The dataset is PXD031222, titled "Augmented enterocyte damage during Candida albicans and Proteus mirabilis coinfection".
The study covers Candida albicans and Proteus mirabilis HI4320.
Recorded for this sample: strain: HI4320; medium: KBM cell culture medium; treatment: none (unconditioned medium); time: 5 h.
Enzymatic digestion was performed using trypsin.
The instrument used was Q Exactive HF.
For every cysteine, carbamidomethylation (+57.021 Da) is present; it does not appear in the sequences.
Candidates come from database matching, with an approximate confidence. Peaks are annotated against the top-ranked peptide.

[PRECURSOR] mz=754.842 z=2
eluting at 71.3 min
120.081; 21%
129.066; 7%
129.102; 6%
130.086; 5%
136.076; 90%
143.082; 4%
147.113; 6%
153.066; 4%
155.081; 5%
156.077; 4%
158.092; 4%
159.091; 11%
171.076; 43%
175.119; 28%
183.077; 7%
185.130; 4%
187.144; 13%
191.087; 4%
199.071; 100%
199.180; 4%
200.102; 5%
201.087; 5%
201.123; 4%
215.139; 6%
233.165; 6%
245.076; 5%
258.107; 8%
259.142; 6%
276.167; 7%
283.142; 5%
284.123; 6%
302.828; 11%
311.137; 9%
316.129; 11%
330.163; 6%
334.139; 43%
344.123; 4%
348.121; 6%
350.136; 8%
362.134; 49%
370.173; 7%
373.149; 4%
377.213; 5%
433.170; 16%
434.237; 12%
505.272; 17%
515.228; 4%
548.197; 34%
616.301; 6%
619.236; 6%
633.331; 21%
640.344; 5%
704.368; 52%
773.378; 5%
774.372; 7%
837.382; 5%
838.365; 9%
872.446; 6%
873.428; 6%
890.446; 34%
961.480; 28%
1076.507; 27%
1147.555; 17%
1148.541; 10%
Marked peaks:
y1 +R 175.119
y2 +T 276.167
y3 +T 377.213
y4 +G 434.237
y5 +A 505.272
y6 +Q 633.331
y7 +A 704.368
y8 +W 890.446
y9 +A 961.480
y10 +D 1076.507
y11 +A 1147.555
b2 +[Delta:H(2)C(2)]-DG 199.071
b3 +Y 362.134
b4 +A 433.170
b5 +D 548.197
b6 +A 619.236
y1-17 158.092
y2-17 259.142
y6-17 616.301
y8-17 873.428
b3-18 344.123
a2 171.076
a3 334.139
int(AG) 129.066
int(AQ) 200.102
int(ADA) 258.107
int(YAD) 350.136
int(DAW) 373.149
immonium Y 136.076
immonium W 159.091
Plausible peptides:
#1 [Delta:H(2)C(2)]-DGYADAWAQAGTTR (prob. 0.90)
Mods: an acetaldehyde adduct on the N-terminus
Calculated monoisotopic mass: 1507.6692 Da
Cleavages seen: 12 of 13
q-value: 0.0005
Order taken from the database: D1-G2